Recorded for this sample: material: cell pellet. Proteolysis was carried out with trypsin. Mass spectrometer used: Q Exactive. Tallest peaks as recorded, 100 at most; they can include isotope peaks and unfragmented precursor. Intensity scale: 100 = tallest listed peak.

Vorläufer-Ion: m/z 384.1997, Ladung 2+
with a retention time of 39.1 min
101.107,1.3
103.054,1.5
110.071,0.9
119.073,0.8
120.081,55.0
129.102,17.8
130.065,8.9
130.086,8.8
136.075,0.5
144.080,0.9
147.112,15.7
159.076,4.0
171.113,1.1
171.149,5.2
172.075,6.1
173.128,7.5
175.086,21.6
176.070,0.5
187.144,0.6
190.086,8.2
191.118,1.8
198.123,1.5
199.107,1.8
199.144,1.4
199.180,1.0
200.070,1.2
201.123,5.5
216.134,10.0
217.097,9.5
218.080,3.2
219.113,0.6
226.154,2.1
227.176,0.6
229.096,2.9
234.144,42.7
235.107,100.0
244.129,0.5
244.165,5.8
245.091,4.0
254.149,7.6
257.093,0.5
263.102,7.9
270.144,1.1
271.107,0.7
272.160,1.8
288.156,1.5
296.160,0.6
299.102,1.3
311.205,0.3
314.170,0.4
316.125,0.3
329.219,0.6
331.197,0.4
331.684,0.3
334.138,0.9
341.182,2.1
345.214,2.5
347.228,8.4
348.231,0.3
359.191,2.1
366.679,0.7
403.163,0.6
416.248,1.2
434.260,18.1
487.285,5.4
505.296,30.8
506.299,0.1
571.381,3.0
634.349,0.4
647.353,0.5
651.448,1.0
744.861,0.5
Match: DFASLSK
Reliability: near certain
Could also be: n/a
Chemical formula: C34H54N8O12; Precursor error: -1.7 ppm; Cleavages seen: 5 of 6; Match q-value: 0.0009; Observed mass: 766.385 Da
Fragment ions: a2 at 235.107 | immonium F at 120.081 | y2 at 234.144 | y5 at 505.296 | y4 at 434.260 | y1-H2O at 129.102 | y1 at 147.112 | y2-H2O at 216.134 | y1-NH3 at 130.086 | y3 at 347.228 | b2 at 263.102 | internal ASL-H2O at 254.149 | internal SL-CO at 173.128 | internal SL at 201.123 | y5-H2O at 487.285 | b2-H2O at 245.091 | internal AS at 159.076 | internal ASLS at 359.191 | internal ASL at 272.160 | internal FA-CO at 191.118 | internal SLS at 288.156 | immonium K at 101.107 | y4-H2O at 416.248 | internal SLS-H2O at 270.144 | b3 at 334.138 | y3-H2O at 329.219 | b4-H2O at 403.163 | internal FA at 219.113 | y6-H2O at 634.349 | b3-H2O at 316.125 | y3 13C at 348.231 | y5 13C at 506.299